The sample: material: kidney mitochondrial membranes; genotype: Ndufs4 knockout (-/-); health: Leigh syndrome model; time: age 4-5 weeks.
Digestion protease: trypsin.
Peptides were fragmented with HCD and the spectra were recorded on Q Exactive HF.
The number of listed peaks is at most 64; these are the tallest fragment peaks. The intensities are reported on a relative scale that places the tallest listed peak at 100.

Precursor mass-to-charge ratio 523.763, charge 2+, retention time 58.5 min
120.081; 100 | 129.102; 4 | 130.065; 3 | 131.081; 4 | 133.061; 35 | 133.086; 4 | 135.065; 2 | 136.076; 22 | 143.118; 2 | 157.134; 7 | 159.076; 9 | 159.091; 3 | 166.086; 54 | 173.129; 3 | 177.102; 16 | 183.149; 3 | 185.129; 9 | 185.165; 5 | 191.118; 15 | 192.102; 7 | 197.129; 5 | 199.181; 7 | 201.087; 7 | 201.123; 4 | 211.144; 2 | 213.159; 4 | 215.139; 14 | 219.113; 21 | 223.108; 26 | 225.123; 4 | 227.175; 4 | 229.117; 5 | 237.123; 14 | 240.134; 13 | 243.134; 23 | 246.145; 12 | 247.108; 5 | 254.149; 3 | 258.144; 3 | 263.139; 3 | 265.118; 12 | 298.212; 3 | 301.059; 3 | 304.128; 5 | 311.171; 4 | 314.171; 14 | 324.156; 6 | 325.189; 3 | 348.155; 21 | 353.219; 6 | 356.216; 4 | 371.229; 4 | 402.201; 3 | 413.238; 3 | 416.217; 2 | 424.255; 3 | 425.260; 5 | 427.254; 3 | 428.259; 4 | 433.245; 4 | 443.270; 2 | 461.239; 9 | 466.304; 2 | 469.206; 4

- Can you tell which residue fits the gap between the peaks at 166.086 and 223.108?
  Taking the difference yields 57.022, in agreement with glycine (G), residue mass 57.021.

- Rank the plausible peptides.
  1. FAELVYTGF | 0.98

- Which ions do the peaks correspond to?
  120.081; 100 Imm-F | 129.102; 4 n/a | 130.065; 3 n/a | 131.081; 4 int. TG-CO | 133.061; 35 n/a | 133.086; 4 n/a | 135.065; 2 n/a | 136.076; 22 Imm-Y | 143.118; 2 n/a | 157.134; 7 n/a | 159.076; 9 int. TG | 159.091; 3 n/a | 166.086; 54 y1+ | 173.129; 3 n/a | 177.102; 16 n/a | 183.149; 3 n/a | 185.129; 9 n/a | 185.165; 5 int. LV-CO | 191.118; 15 a2+ | 192.102; 7 n/a | 197.129; 5 n/a | 199.181; 7 n/a | 201.087; 7 int. AE | 201.123; 4 n/a | 211.144; 2 n/a | 213.159; 4 int. LV | 215.139; 14 int. EL-CO | 219.113; 21 b2+ | 223.108; 26 y2+ | 225.123; 4 int. EL-H2O | 227.175; 4 n/a | 229.117; 5 n/a | 237.123; 14 int. YT-CO | 240.134; 13 n/a | 243.134; 23 int. EL | 246.145; 12 n/a | 247.108; 5 int. YT-H2O | 254.149; 3 n/a | 258.144; 3 n/a | 263.139; 3 int. VY | 265.118; 12 int. YT | 298.212; 3 n/a | 301.059; 3 n/a | 304.128; 5 n/a | 311.171; 4 n/a | 314.171; 14 int. AEL | 324.156; 6 y3+ | 325.189; 3 n/a | 348.155; 21 b3+ | 353.219; 6 n/a | 356.216; 4 n/a | 371.229; 4 n/a | 402.201; 3 n/a | 413.238; 3 int. AELV | 416.217; 2 n/a | 424.255; 3 n/a | 425.260; 5 n/a | 427.254; 3 n/a | 428.259; 4 n/a | 433.245; 4 a4+ | 443.270; 2 n/a | 461.239; 9 b4+ | 466.304; 2 n/a | 469.206; 4 y4-H2O+

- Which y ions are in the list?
  y1, y2 and y3.

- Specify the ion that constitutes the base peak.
  m/z: 120.081 | Ion: Imm-F | Description: the immonium ion of phenylalanine

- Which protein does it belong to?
  Argininosuccinate synthase (Ass1, P16460), residues 317 to 325.